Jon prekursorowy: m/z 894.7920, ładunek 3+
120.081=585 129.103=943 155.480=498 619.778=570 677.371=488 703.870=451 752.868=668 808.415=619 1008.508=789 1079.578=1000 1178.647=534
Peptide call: TQPHGAPSEAFNPVAVAVTMGAGFVAR
Probability correct: 60%
Observed mass: 2681.354 Da
Ion assignments: y7 (677.371) | y8 (808.415) | y11 (1079.578) | y12 (1178.647) | b15^2 (752.868) | immonium F (120.081)

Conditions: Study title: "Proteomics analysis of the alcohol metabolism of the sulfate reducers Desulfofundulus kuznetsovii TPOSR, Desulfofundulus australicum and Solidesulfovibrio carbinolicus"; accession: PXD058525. Experimental condition: material: cells; genotype: wild type; treatment: electron donor: ethanol; dose: 20 mM; medium: sulfate basal medium with cobalt and vitamin B12; time: mid-exponential phase. Proteins were proteolysed with trypsin. The peptide ions were fragmented by HCD; the mass spectrometer was Orbitrap Exploris 480.